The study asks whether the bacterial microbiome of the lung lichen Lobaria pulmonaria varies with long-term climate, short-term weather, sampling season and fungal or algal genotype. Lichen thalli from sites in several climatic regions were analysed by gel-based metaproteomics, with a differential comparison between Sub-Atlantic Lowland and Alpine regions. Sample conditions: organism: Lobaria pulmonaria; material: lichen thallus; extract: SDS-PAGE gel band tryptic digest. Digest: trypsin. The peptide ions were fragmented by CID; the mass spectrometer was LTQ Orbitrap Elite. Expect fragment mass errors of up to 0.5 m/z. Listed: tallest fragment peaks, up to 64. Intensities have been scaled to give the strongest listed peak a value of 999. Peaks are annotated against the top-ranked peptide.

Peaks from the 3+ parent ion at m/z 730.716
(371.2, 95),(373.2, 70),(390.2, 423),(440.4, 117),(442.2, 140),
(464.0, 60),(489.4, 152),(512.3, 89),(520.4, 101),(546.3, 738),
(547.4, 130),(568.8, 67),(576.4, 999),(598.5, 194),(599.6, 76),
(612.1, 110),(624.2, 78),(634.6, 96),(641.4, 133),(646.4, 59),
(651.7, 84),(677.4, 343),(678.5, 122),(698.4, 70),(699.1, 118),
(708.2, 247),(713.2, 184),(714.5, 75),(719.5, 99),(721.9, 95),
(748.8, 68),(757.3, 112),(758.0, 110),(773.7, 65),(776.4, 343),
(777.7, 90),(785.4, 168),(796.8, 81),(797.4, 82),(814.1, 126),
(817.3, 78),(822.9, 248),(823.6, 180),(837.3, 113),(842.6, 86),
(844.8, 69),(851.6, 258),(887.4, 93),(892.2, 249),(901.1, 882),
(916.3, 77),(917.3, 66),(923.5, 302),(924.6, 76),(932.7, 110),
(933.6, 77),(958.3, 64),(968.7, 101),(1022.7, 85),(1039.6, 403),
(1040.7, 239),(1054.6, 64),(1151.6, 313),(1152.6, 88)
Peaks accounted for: 390.2 is y(3), 489.4 is y(4), 546.3 is y(5), 677.4 is y(6), 776.4 is y(7), 923.5 is y(8), 1054.6 is y(9), 1151.6 is y(10), 576.4 is y(10) 2+, 612.1 is y(11) 2+, 796.8 is y(15) 2+, 932.7 is y(18) 2+, 440.4 is b(4), 598.5 is b(6), 968.7 is b(10), 1039.6 is b(11), 520.4 is b(11) 2+, 568.8 is b(12) 2+, 634.6 is b(13) 2+, 708.2 is b(14) 2+, 757.3 is b(15) 2+, 822.9 is b(16) 2+, 851.6 is b(17) 2+, 901.1 is b(18) 2+, 958.3 is b(19) 2+, 373.2 is y(3)-NH3, 699.1 is b(14)-H2O 2+, 814.1 is b(16)-H2O 2+, 842.6 is b(17)-H2O 2+, 892.2 is b(18)-H2O 2+, 1022.7 is b(20) 2+ or y(20)-H2O 2+, 547.4 is y(5) iso1, 599.6 is b(6) iso1, 924.6 is y(8) iso1, 1040.7 is b(11) iso1, 1152.6 is y(10) iso1
Ranked matches:
1. KVVISAPSADAPMFVMGVNEK	99%
Theoretical neutral mass: 2189.1224 Da
Share of listed intensity explained: 75%